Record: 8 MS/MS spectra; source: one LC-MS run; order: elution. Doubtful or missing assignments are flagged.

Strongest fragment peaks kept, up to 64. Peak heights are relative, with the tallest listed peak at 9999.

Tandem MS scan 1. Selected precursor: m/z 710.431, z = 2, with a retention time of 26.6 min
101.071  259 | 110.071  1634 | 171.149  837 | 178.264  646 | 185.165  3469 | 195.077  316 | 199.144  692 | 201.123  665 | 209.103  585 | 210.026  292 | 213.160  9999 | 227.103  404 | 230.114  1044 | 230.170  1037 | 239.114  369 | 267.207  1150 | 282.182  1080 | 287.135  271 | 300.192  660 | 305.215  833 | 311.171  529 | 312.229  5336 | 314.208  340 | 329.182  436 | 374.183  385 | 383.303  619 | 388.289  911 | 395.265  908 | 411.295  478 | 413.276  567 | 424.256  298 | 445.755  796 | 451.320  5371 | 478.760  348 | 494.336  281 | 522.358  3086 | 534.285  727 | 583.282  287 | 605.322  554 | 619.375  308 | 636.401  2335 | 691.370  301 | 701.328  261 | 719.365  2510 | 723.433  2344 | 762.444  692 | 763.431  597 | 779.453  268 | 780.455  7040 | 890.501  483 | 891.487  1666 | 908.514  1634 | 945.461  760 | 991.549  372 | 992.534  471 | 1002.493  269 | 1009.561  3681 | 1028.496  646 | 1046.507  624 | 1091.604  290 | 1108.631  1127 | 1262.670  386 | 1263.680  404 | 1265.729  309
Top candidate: VLVVTQGSNAK[TMTpro] (secure, 99%)
Calculated monoisotopic mass: 1418.8418 Da
Matched intensity: 77%
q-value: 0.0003
Protein match: Complement C3 (C3, P01027)
Position in protein: 388-398
Residues the ladder does not order: V1-L2
Explained peaks:
m/z 213.160: b2
m/z 780.455: y5
m/z 451.320: y1
m/z 312.229: b3
m/z 1009.561: y7
m/z 185.165: a2
m/z 522.358: y2
m/z 723.433: y4
m/z 636.401: y3
m/z 891.487: y6-NH3
m/z 908.514: y6
m/z 1108.631: y8
m/z 282.182: internal-VVT-H2O
m/z 230.114: internal-TQ
m/z 171.149: internal-VV-CO
m/z 305.215: whole tag
m/z 445.755: y6-H2O^2+
m/z 199.144: internal-VV
m/z 762.444: y5-H2O
m/z 201.123: internal-VT
m/z 300.192: internal-VVT
m/z 383.303: a4
m/z 763.431: y5-NH3
m/z 413.276: internal-LVVT
m/z 311.171: internal-VTQ-H2O
m/z 890.501: y6-H2O
m/z 411.295: b4
m/z 992.534: y7-NH3
m/z 329.182: internal-VTQ
m/z 991.549: y7-H2O
m/z 619.375: y3-NH3
m/z 1091.604: y8-NH3
m/z 494.336: b5-H2O
m/z 287.135: internal-TQG
m/z 101.071: immonium Q

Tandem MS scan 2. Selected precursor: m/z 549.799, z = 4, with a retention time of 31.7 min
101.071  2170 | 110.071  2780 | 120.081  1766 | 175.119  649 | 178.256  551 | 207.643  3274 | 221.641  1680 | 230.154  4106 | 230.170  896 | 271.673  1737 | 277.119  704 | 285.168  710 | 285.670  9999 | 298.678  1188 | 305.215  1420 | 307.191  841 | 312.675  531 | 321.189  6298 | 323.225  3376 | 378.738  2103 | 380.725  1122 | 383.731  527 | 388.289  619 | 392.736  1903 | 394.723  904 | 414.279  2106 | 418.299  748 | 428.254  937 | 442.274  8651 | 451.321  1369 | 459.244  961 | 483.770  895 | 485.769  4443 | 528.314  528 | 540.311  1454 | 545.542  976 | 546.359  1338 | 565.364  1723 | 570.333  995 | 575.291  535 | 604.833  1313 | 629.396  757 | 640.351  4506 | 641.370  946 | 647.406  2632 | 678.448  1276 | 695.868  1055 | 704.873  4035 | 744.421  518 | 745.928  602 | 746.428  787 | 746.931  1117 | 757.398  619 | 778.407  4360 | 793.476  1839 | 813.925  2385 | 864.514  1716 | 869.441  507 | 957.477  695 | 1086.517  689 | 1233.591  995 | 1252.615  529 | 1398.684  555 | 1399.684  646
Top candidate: unidentified

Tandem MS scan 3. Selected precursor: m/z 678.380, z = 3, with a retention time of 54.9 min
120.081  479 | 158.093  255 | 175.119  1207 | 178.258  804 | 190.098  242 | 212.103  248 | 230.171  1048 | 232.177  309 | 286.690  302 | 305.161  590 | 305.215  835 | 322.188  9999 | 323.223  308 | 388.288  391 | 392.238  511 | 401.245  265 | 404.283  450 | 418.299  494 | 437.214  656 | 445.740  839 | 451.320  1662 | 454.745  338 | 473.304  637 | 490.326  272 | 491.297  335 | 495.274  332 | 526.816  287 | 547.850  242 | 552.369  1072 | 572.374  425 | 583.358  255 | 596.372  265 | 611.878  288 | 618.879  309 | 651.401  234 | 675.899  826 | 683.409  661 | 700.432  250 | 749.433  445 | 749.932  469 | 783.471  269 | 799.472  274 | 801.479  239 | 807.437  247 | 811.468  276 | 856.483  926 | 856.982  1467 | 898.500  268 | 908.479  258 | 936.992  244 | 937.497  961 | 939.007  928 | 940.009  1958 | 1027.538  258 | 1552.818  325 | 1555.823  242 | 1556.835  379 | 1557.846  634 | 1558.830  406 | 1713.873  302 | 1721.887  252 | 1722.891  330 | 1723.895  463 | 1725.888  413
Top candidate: [TMTpro]-LK[TMTpro]ENQEFVN[Deamidated]FR (secure, 99%)
Calculated monoisotopic mass: 2032.1239 Da
Matched intensity: 45%
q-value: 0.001
Protein match: Protein NipSnap homolog 2 (Nipsnap2, O55126)
Position in protein: 139-149
Residues the ladder does not order: K2-E3, N4-E6
Explained peaks:
m/z 322.188: y2
m/z 856.982: b9^2+ iso1
m/z 175.119: y1
m/z 856.483: b9^2+
m/z 305.215: whole tag
m/z 675.899: b6^2+
m/z 437.214: y3
m/z 305.161: y2-NH3
m/z 418.299: b1
m/z 120.081: immonium F
m/z 749.932: b7^2+ iso1
m/z 749.433: b7^2+
m/z 490.326: b3^2+
m/z 158.093: y1-NH3

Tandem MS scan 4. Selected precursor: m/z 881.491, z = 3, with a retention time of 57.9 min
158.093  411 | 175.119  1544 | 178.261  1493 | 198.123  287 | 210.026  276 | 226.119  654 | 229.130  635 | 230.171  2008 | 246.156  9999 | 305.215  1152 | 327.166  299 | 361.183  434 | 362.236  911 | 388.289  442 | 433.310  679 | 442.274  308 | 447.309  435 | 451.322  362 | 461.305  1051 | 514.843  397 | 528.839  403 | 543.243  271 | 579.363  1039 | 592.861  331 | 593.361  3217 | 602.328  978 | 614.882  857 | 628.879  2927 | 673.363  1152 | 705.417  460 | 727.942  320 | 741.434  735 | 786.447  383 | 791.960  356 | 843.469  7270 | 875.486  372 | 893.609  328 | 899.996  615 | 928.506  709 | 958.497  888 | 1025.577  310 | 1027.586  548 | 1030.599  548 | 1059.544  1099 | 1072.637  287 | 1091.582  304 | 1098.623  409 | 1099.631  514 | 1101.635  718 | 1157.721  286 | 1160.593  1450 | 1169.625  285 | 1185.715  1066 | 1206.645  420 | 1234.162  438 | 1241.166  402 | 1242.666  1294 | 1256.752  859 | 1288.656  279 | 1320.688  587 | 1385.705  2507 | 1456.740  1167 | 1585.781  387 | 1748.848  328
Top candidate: [TMTpro]-GVK[TMTpro]YEAPQTTDGLAGALDAR via the M+1 peak (secure, 99%)
Calculated monoisotopic mass: 2640.4368 Da
Matched intensity: 77%
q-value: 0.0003
Protein match: Target of Myb1 membrane trafficking protein (Tom1, O88746)
Position in protein: 383-402
Residues the ladder does not order: G15-L17
Explained peaks:
m/z 246.156: y2
m/z 843.469: y9
m/z 593.361: b5^2+
m/z 628.879: b6^2+
m/z 1385.705: y14
m/z 175.119: y1
m/z 1160.593: y12
m/z 1456.740: y15
m/z 305.215: whole tag
m/z 673.363: y7
m/z 1059.544: y11
m/z 1185.715: b5
m/z 461.305: b2
m/z 602.328: y6
m/z 362.236: b1
m/z 958.497: y10
m/z 1256.752: b6
m/z 741.434: b8^2+
m/z 928.506: b12^2+
m/z 433.310: a2
m/z 226.119: internal-PQ
m/z 229.130: y2-NH3
m/z 899.996: b11^2+
m/z 1234.162: b19^2+
m/z 447.309: b3^2+
m/z 361.183: y3
m/z 158.093: y1-NH3
m/z 528.839: b4^2+
m/z 1585.781: y16
m/z 786.447: y8
m/z 875.486: prec-NH3^3+
m/z 791.960: b9^2+
m/z 893.609: b3
m/z 1748.848: y17
m/z 327.166: internal-PQT
m/z 198.123: internal-PQ-CO
m/z 1157.721: a5
m/z 1288.656: y13
m/z 543.243: internal-PQTTD

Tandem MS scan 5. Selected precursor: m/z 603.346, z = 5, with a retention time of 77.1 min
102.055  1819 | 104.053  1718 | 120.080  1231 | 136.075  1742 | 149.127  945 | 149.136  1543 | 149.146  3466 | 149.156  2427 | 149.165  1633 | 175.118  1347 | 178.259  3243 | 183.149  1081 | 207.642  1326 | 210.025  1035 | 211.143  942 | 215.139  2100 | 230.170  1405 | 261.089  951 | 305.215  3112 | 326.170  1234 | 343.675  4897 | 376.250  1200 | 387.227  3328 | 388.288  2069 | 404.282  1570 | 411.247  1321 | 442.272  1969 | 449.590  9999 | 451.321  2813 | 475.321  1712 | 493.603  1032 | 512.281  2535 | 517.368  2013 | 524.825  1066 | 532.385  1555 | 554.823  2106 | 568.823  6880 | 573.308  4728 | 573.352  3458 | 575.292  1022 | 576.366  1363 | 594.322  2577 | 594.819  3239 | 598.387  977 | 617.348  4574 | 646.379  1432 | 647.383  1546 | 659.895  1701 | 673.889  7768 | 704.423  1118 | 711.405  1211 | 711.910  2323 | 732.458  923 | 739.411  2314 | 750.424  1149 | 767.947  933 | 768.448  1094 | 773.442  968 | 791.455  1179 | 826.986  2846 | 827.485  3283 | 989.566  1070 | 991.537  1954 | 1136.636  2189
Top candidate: [TMTpro]-HEDLK[TMTpro]DMLEFPAQELRK[TMTpro] via the M+1 peak (secure, 99%)
Calculated monoisotopic mass: 3010.6732 Da
Matched intensity: 37%
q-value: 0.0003
Protein match: Transcription elongation factor SPT5 (Supt5h, O55201)
Position in protein: 452-468
Residues the ladder does not order: E2-D3, L4-K5, E9-F10, A12-R16
Explained peaks:
m/z 449.590: b6^3+
m/z 673.889: b6^2+
m/z 343.675: b3^2+
m/z 573.352: y7^2+
m/z 305.215: whole tag
m/z 451.321: y1
m/z 594.322: y12^3+
m/z 711.910: y9^2+ iso1
m/z 739.411: b7^2+
m/z 442.272: b1
m/z 102.055: immonium E
m/z 104.053: immonium M
m/z 411.247: b5^3+
m/z 120.080: immonium F
m/z 711.405: y9^2+
m/z 768.448: y10^2+ iso1
m/z 524.825: y6^2+
m/z 767.947: y10^2+

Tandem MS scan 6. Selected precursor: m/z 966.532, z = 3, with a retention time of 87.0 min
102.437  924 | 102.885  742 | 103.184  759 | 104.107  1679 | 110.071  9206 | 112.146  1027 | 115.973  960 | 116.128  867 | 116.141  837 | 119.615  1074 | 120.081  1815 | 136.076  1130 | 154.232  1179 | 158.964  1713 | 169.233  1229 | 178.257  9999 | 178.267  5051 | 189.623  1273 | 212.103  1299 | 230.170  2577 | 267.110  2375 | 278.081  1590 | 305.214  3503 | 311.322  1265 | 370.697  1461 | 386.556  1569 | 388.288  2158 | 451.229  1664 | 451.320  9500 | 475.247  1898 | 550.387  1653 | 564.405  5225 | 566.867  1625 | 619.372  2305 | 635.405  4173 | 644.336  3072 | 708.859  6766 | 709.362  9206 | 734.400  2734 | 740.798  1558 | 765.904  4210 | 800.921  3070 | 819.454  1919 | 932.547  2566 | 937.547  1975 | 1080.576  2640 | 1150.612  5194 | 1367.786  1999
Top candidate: [TMTpro]-NLSDMTLAHEIAVNENFQLK[TMTpro] via the M+2 peak (favoured, 80%)
Explained peaks:
m/z 451.320: y1
m/z 110.071: immonium H
m/z 709.362: b10^2+ iso1
m/z 708.859: b10^2+
m/z 564.405: y2
m/z 1150.612: b8
m/z 305.214: whole tag
m/z 644.336: b9^2+
m/z 800.921: b12^2+
m/z 734.400: b4
m/z 619.372: b3
m/z 120.081: immonium F
m/z 451.229: internal-LAHE

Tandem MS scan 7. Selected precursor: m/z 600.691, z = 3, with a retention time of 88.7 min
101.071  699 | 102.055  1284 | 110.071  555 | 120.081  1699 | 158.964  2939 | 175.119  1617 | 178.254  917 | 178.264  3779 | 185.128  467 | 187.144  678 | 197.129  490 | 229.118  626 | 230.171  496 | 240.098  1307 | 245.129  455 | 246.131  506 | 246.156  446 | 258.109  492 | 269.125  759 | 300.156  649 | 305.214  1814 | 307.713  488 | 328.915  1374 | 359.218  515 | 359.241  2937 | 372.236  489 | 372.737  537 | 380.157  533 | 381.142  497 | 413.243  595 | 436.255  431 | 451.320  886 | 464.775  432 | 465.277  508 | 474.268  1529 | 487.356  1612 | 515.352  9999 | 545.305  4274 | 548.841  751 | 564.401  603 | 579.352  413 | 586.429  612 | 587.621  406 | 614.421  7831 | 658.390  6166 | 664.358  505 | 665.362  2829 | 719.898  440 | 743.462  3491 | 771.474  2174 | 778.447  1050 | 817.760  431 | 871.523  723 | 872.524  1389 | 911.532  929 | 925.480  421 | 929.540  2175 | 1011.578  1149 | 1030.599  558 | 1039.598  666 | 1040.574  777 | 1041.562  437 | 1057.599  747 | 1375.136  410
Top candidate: [TMTpro]-PLVEQGTILADIAR (secure, 99%)
Calculated monoisotopic mass: 1799.0477 Da
Matched intensity: 66%
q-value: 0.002
Residues the ladder does not order: P1-L2
Explained peaks:
m/z 515.352: b2
m/z 614.421: b3
m/z 658.390: y6
m/z 545.305: y5
m/z 743.462: b4
m/z 359.241: y3
m/z 929.540: y9
m/z 771.474: y7
m/z 305.214: whole tag
m/z 175.119: y1
m/z 487.356: a2
m/z 474.268: y4
m/z 872.524: y8
m/z 240.098: internal-EQ-H2O
m/z 102.055: immonium E
m/z 1011.578: b7-H2O
m/z 1040.574: y10-NH3
m/z 1057.599: y10
m/z 871.523: b5
m/z 101.071: immonium Q
m/z 1039.598: y10-H2O
m/z 300.156: internal-LAD
m/z 229.118: internal-VE
m/z 586.429: a3
m/z 413.243: internal-ILAD
m/z 465.277: y9^2+
m/z 258.109: internal-EQ
m/z 185.128: internal-LA
m/z 246.156: y2

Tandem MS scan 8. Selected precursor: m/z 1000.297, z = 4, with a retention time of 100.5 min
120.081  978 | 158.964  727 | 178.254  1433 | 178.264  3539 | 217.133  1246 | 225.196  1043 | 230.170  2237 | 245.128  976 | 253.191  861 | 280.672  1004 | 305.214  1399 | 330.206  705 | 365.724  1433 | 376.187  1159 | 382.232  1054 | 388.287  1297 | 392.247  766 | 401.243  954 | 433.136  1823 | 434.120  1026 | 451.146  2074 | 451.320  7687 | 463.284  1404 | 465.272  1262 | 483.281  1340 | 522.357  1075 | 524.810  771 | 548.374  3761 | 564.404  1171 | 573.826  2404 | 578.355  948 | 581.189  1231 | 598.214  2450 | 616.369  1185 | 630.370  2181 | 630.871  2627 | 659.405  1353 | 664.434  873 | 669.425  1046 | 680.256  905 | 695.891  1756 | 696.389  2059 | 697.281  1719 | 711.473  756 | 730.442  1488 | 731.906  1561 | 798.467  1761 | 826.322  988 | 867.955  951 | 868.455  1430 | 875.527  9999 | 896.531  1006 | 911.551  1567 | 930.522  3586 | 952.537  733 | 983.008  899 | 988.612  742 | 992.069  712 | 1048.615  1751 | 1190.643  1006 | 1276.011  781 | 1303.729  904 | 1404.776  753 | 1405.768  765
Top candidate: [TMTpro]-VREITENLMATGDLDQDGK[TMTpro]ISFDEFIK[TMTpro] via the M+1 peak (probable, 90%)
Calculated monoisotopic mass: 3996.1336 Da
Matched intensity: 26%
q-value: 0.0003
Protein match: Plastin-2 (Lcp1, Q61233)
Position in protein: 50-76
Residues the ladder does not order: V1-N7, A10-D13, L14-D17, G18-E24
Explained peaks:
m/z 451.320: y1
m/z 630.871: b8^2+ iso1
m/z 573.826: b7^2+
m/z 630.370: b8^2+
m/z 696.389: b9^2+ iso1
m/z 695.891: b9^2+
m/z 868.455: b13^2+ iso1
m/z 305.214: whole tag
m/z 564.404: y2
m/z 896.531: y10^2+
m/z 120.081: immonium F
m/z 867.955: b13^2+
m/z 711.473: y3

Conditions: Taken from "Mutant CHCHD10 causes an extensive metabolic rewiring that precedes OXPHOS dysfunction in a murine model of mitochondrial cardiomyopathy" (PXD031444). The biological source of the sample is Mus musculus. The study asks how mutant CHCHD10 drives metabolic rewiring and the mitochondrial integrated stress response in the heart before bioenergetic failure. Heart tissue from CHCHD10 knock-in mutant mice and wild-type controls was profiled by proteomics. Conditions of this sample: material: heart. The peptides result from digestion with trypsin. Recorded with HCD fragmentation (instrument: Orbitrap Fusion Lumos).